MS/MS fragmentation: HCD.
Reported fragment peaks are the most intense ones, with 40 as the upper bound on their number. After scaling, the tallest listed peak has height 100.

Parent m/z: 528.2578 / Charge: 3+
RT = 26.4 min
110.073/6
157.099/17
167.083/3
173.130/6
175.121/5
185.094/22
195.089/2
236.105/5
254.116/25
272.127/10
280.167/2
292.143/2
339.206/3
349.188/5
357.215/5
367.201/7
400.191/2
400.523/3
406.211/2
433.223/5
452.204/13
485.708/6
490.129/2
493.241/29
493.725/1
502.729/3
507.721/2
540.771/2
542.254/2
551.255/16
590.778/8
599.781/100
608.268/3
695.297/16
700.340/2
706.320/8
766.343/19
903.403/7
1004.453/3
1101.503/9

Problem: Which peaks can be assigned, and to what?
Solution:
ion	m/z
H immonium	110.07
a2	157.10
b2-H2O	167.08
y1	175.12
b2	185.09
b3-H2O	254.12
b3	272.13
y3	349.19
b4-H2O	367.20
y4	406.21
int. PPTH	433.22
y9++	452.20
y5	493.24
y10-H2O++	493.73
y10++	502.73
y11-H2O++	542.25
y11++	551.26
y12-H2O++	590.78
y12++	599.78
y6	608.27
y7	695.30
y8	766.34
y9	903.40
y10	1004.45
y11	1101.50

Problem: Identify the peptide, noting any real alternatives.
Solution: {"SPSLPPTHASDSGSSR": "99%"}

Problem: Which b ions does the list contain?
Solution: b2 and b3.

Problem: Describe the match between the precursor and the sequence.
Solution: Taking 528.2534 as the calculated m/z, the error equals +8.4 ppm.

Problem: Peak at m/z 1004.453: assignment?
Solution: That peak, m/z 1004.453, is y10: the last 10 residues (THASDSGSSR), charge 1+.

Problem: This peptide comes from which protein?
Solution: Toll/interleukin-1 receptor domain-containing adapter protein (TIRAP, P58753), residues 66 to 81.